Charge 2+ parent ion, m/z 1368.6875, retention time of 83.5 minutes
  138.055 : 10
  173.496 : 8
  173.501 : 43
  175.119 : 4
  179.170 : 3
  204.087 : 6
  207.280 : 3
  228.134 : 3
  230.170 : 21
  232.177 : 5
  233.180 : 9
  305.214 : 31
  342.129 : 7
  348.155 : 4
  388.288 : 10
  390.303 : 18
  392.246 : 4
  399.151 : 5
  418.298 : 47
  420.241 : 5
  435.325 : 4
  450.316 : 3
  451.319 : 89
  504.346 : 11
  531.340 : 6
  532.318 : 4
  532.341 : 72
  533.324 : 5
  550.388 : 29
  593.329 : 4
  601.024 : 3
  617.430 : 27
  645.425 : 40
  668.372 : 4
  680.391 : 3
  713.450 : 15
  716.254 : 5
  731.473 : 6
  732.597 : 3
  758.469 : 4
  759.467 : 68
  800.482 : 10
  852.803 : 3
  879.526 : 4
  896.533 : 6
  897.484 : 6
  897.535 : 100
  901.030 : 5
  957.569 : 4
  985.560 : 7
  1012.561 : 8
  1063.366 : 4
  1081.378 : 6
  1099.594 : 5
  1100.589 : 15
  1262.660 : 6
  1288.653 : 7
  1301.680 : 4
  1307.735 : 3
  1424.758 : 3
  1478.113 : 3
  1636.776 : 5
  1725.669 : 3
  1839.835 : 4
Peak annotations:
897.535,y5
451.319,y1
532.341,b2
759.467,b4
418.298,b1
645.425,b3
305.214,tag ion
550.388,y2
617.430,a3
390.303,a1
713.450,y3
1100.589,b7
504.346,a2
800.482,y4
1012.561,y6
342.129,int PED
1288.653,b9
985.560,b6
1262.660,y8
731.473,a4
1099.594,y7
1636.776,y12
399.151,int PEDG
879.526,y5-H2O
348.155,int PSY
957.569,a6
1839.835,b14
228.134,int NI
Putative peptide: [TMTpro]-LNINPEDGMADYSDPSYVK[TMTpro] (confidence 99%)
Modified residues: a TMTpro tag on the N-terminus and a TMTpro tag on K19
Elemental formula: C108[13C]14H188N24[15N]4O40S
Theoretical neutral mass: 2735.3609 Da
Precursor error: -0.2 ppm
Explained intensity: 74%
Cleavages seen: 15 of 18
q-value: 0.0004
Protein: Cell division cycle 5-like protein (Cdc5l, O08837)
Taxon: Rattus norvegicus
Precursor neutral mass: 2735.360 Da

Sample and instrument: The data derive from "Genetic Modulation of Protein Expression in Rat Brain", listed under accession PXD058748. This one is from Rattus norvegicus. Sample details: material: whole brain. The protein sample was treated with trypsin for digestion. Run on Orbitrap Fusion, fragmented with HCD.